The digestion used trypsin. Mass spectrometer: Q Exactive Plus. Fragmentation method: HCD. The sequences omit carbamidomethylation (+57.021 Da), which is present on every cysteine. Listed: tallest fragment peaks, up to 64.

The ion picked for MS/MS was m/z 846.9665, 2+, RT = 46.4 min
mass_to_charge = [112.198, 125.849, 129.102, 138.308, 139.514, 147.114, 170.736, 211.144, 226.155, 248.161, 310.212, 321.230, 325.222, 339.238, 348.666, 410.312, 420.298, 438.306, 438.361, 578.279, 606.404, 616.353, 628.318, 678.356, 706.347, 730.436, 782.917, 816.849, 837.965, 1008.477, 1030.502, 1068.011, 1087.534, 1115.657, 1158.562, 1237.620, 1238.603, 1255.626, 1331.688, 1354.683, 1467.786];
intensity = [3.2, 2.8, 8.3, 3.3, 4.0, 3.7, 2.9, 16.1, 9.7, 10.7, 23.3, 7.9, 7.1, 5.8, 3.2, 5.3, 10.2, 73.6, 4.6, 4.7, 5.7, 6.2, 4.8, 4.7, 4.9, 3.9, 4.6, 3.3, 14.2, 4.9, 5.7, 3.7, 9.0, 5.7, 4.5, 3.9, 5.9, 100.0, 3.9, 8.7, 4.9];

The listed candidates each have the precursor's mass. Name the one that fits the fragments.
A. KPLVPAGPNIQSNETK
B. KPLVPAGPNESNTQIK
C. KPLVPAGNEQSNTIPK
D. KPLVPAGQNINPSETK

KPLVPAGPNIQSNETK, option A. Looking at matched b and y ions, we get 17 for A, 13 for B, 13 for C and 14 for D.

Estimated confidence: confident
Marked peaks: y12 = 1255.626; b4 = 438.306; internal PLV = 310.212; internal PL = 211.144; parent-H2O^2+ = 837.965; y2 = 248.161; b4-H2O = 420.298; b2 = 226.155; y10 = 1087.534; y13 = 1354.683; y1-H2O = 129.102; b3-H2O = 321.230; y12-NH3 = 1238.603; b3 = 339.238; y9 = 1030.502; b6 = 606.404; b11 = 1115.657; a4 = 410.312; y6 = 706.347; y14 = 1467.786; y12^2+ = 628.318; y5 = 578.279; y15^2+ = 782.917; y11 = 1158.562; y12-H2O = 1237.620; y1 = 147.114